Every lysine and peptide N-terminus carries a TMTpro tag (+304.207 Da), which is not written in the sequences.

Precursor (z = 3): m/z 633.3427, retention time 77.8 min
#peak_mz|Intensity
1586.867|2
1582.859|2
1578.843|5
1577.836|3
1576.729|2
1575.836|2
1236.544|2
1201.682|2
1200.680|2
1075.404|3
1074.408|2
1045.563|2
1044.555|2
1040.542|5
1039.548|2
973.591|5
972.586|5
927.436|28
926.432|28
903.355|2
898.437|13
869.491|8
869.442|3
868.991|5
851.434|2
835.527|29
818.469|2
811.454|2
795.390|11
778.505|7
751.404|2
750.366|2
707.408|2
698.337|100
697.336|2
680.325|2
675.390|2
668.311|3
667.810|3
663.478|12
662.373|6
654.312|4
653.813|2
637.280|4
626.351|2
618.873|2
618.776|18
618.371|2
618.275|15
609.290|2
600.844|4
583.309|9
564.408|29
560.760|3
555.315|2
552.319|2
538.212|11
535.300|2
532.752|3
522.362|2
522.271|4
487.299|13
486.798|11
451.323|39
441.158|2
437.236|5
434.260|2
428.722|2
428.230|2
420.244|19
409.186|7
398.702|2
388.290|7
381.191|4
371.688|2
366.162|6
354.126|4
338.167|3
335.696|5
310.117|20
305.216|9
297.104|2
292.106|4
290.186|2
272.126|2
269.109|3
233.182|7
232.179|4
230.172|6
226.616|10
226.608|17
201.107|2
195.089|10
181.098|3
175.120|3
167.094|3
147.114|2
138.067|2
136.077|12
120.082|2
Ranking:
- DYDPMHGDVIK: 99%
Elemental formula: C72[13C]14H134N16[15N]4O25S
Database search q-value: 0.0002
Source protein: Tyrosine-protein kinase Lyn (Lyn, P25911)
Position in protein: 171-181
Neutral mass: 1897.006 Da
Ion assignments: b3 at 698.337; y1 at 451.323; y2 at 564.408; y5 at 835.527; b5 M+1 at 927.436; b5 at 926.432; HGD internal at 310.117; b1 at 420.244; b8^2+ M+1 at 618.776; b8^2+ at 618.275; y6^2+ M+1 at 487.299; a5 at 898.437; y3 at 663.478; Imm-Y at 136.077; PMHGD internal at 538.212; b4 at 795.390; y6^2+ at 486.798; HG internal at 195.089; b2 at 583.309; cleaved tag at 305.216; y4 at 778.505; HGDV internal at 409.186; PMH internal at 366.162; y6 M+1 at 973.591; y6 at 972.586; PMHGDV internal at 637.280; y8^2+ at 600.844; b9^2+ M+1 at 668.311; HG-CO internal at 167.094; MH internal at 269.109; b7^2+ at 560.760; b9^2+ at 667.810; a2 at 555.315; b3-H2O at 680.325; y7^2+ at 552.319; GDV internal at 272.126; y8 M+1 at 1201.682; y8 at 1200.680; MHGD internal at 441.158

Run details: The origin of the sample is Mus musculus. The study examines how protein solubility changes in mouse neocortex during aging, profiling the insoluble proteome (insolubilome) as a readout of proteostasis. Neocortex tissue fractions from mice of different ages were labelled with 18-plex TMT, pooled and fractionated, so every run contains all conditions. The sample: run type: fraction series; material: neocortex; fraction: basic pH fraction 54. Digestion protease: trypsin. Instrument = Orbitrap Exploris 480; fragmentation = HCD.